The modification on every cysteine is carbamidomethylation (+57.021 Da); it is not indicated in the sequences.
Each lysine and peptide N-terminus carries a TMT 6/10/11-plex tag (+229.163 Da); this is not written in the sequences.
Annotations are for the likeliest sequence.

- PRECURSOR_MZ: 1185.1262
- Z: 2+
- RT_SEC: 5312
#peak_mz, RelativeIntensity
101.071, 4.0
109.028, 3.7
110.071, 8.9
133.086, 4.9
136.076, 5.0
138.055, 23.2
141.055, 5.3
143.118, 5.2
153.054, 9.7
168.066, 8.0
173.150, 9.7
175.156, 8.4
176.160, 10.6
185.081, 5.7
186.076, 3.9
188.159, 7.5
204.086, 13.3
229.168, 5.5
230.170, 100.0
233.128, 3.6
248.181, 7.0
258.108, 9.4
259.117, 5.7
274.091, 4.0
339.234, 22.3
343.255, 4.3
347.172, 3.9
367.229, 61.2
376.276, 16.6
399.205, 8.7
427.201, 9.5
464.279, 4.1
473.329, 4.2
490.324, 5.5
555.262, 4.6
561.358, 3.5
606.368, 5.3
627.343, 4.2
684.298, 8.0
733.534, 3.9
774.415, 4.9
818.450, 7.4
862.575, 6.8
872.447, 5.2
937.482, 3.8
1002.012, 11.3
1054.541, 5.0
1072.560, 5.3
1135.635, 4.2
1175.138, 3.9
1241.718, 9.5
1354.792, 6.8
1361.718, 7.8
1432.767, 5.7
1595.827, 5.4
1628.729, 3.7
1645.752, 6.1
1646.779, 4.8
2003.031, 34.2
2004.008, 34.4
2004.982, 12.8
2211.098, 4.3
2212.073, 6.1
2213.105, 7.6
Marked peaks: immonium H = 110.071 | immonium Y = 136.076 | cleaved tag = 230.170 | a1 = 339.234 | b1 = 367.229 | y1 = 376.276 | b2 = 464.279 | y2 = 490.324 | y3 = 561.358 | b3 = 627.343 | b4 = 774.415 | b5 = 937.482 | y14++ = 1002.012 | y9 = 1361.718 | y10 = 1432.767 | y11 = 1595.827 | y14 = 2003.031
Best match: HPYFYAPELLYYANK plus a sodium ion in place of a proton (+21.982 Da), site not determined, probability 90%
From protein: Albumin (ALB, P02769) | Position in protein: 169-183 | Precursor neutral mass: 2368.238 Da

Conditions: Sample from Bos taurus. Sample details: material: serum; time: 12-24 h after calving; mixed groups: retained placenta and physiologic puerperium samples plus pooled internal standard. Digestion protease: trypsin. Measured on Q Exactive.